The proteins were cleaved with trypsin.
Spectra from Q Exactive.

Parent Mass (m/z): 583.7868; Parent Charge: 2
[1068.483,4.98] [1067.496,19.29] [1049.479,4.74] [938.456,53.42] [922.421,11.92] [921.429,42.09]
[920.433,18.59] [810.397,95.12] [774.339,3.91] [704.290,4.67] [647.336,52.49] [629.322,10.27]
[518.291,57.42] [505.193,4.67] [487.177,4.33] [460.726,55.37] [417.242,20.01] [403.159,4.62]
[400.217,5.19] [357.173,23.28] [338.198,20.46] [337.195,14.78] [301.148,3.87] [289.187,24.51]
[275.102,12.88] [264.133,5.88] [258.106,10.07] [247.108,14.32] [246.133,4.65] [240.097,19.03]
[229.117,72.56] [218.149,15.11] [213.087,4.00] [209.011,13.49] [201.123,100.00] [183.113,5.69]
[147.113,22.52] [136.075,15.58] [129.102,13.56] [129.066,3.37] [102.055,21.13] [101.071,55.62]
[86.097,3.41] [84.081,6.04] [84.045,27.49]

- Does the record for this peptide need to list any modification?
  No modification to report.

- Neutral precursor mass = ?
  1165.559 Da; that is (m/z − 1.00728) times 2.

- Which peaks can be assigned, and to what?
  147.113 y1, 218.149 y2, 289.187 y3, 417.242 y4, 518.291 y5, 647.336 y6, 810.397 y7, 938.456 y8, 1067.496 y9, 229.117 b2, 357.173 b3, 129.102 y1-H2O, 400.217 y4-NH3, 629.322 y6-H2O, 921.429 y8-NH3, 460.726 y8-H2O²⁺, 1049.479 y9-H2O, 201.123 a2, 240.097 int EQ-H2O, 258.106 int EQ, 301.148 int TQA, 84.045 imm E-H2O, 84.081 imm K-NH3, 101.071 imm Q, 102.055 imm E, 136.075 imm Y

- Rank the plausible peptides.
  - VEQYETQAAK - very strong

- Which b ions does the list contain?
  b2 and b3.

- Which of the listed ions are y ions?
  y1, y2, y3, y4, y5, y6, y7, y8 and y9.

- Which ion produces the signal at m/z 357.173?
  m/z 357.173 is due to b3, that is, the first 3 residues (VEQ), charge 1+.

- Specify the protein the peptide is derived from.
  DNA repair ATPase (RAM_12125, A0A9R0NUP5), residues 394 to 403.